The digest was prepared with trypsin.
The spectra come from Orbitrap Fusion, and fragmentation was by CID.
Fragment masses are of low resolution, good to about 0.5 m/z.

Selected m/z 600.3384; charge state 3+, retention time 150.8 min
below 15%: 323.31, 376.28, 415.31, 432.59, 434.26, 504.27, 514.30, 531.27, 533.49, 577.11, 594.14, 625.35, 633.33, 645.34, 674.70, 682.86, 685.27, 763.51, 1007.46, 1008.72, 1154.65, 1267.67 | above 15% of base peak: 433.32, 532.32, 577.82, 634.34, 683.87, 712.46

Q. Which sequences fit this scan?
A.
- (+229.16)-FDSALDEFLVGK(+229.16): secure, 99%

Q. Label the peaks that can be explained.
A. {"376.28": "y1", "433.32": "y2", "532.32": "y3", "1007.46": "b7", "504.27": "b7^2", "1154.65": "b8", "577.82": "b8^2", "1267.67": "b9", "634.34": "b9^2", "683.87": "b10^2", "434.26": "y2 iso1", "533.49": "y3 iso1"}